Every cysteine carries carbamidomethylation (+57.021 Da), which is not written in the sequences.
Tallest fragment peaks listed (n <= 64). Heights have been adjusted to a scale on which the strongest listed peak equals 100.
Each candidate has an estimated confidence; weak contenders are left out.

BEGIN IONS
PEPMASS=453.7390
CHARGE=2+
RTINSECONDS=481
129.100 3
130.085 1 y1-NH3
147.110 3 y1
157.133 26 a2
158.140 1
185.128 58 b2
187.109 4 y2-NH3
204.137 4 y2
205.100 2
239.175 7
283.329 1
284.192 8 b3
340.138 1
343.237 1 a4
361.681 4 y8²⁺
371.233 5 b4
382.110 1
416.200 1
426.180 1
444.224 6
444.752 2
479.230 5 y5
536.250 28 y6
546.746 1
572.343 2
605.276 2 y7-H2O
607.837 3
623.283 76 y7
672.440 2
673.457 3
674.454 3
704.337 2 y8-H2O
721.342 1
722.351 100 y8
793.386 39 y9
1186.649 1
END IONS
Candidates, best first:
#1 IAVSGGSMGK	99%
Chemical formula: C37H67N11O13S
Theoretical neutral mass: 905.4641 Da
Precursor mass error: -0.7 ppm
Backbone bonds with an ion: 7 of 9
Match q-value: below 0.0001
Precursor neutral mass: 905.463 Da
Residues whose order the peaks leave open: G6-M8

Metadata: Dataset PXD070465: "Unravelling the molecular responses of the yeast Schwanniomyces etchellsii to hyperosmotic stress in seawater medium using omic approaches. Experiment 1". Conditions of this sample: organism: Schwanniomyces etchellsii; strain: CECT 11406; material: yeast cells. Digest: trypsin. The instrument used was TripleTOF 6600+.